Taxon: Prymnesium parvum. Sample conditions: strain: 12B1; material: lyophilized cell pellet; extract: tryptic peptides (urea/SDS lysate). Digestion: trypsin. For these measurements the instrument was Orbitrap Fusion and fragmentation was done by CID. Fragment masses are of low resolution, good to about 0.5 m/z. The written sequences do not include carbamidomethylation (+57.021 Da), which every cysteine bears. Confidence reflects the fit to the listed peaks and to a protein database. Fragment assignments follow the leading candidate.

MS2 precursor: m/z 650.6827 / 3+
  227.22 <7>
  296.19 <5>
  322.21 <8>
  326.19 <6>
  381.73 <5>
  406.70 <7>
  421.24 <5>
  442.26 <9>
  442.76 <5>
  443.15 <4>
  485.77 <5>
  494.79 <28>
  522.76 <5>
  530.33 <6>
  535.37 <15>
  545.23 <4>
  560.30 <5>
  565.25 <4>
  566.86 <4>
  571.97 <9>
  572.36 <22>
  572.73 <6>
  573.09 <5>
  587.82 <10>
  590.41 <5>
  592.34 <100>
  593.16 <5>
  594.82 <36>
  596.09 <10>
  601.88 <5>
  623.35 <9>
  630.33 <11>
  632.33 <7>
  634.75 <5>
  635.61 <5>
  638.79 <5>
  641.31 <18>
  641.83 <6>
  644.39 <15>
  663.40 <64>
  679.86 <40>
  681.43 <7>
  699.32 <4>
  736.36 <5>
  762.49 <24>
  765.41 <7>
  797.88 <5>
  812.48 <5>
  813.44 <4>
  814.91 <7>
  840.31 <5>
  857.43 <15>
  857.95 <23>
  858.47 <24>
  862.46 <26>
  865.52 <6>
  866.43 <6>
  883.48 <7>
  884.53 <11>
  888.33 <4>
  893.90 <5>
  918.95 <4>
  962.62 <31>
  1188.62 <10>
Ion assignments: 322.21 (y2 +FR), 421.24 (y3 +V), 535.37 (y4 +N), 592.34 (y5 +G), 663.40 (y6 +A), 762.49 (y7 +V), 381.73 (y7²⁺), 797.88 (y14²⁺), 862.46 (y15²⁺ +E), 918.95 (y16²⁺ +L), 227.22 (b2 +LL), 962.62 (b8), 530.33 (b9²⁺ +P), 1188.62 (b10 +E), 594.82 (b10²⁺), 644.39 (b11²⁺ +V), 679.86 (b12²⁺ +A), 765.41 (b14²⁺ +GN), 814.91 (b15²⁺ +V), 494.79 (y9²⁺ or y13³⁺), 593.16 (y5 isotope)
Sequence: LLELLHQDPEVAGNVFR
Certainty: secure, 99%
Modifications: none; Formula: C88H140N24O26; Precursor error: -5.5 ppm; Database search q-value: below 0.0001; Protein match: cGMP-dependent protein kinase (AB1Y20_023528, A0AB34JF10); Position in protein: 113-129; Protein's organism: Prymnesium parvum; Residues the ladder does not order: L4-D8, F16-R17